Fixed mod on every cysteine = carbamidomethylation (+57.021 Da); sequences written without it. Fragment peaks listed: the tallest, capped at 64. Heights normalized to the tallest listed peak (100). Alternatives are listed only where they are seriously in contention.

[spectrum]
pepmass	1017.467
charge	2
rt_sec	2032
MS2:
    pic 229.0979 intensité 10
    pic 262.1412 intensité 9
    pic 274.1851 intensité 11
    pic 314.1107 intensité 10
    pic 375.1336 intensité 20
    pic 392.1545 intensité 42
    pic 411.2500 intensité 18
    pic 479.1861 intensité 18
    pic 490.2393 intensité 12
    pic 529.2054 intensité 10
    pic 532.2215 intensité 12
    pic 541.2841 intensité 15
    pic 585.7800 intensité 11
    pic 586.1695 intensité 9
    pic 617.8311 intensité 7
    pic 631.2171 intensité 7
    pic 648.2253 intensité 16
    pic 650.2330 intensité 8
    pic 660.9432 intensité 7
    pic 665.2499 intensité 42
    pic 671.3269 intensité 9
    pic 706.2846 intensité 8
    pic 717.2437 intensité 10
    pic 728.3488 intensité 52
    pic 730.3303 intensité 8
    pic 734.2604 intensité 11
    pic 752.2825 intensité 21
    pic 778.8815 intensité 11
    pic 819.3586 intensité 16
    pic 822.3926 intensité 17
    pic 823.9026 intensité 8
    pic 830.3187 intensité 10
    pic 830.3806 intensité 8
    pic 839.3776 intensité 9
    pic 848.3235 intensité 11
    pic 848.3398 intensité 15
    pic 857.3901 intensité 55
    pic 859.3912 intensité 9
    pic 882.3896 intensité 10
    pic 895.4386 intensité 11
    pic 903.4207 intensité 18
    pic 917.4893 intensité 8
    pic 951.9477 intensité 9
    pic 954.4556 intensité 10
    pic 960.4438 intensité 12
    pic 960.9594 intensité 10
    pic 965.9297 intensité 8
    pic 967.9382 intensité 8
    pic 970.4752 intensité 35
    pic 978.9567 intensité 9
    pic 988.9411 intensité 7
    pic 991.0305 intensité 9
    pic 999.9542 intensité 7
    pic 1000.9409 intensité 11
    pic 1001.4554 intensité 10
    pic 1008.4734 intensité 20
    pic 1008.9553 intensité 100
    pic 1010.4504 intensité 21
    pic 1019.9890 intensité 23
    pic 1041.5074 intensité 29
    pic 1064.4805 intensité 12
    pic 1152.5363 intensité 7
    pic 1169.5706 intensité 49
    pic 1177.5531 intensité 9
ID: NNYSADSIQALEGMEHVR (99%)
Mods: none | Theoretical neutral mass: 2032.9273 Da | Intensity explained: 53% | Backbone bonds with an ion: 13 of 17 | Neutral mass: 2032.919 Da | Order not shown by the fragments: A5-D6, M14-H16, V17-R18
Peak assignments: [(1008.9553, "precursor-NH3 2+"), (857.3901, "y7"), (728.3488, "y6"), (1169.5706, "y10"), (665.2499, "b6"), (392.1545, "b3"), (970.4752, "y8"), (1041.5074, "y9"), (752.2825, "b7"), (903.4207, "y16 2+"), (479.1861, "b4"), (648.2253, "b6-NH3"), (848.3398, "b8-NH3"), (960.4438, "y17 2+"), (274.1851, "y2"), (671.3269, "y5"), (1177.5531, "b11"), (839.3776, "y7-H2O"), (1152.5363, "y10-NH3")]

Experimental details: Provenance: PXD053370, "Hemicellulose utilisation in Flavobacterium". The sample was prepared from Flavobacterium sp. F52. Recorded for this sample: strain: DSM2064 (UW101); material: whole cells; medium: minimal A medium with xyloglucan. Protease: trypsin. What were the spectra measured on? Orbitrap Fusion.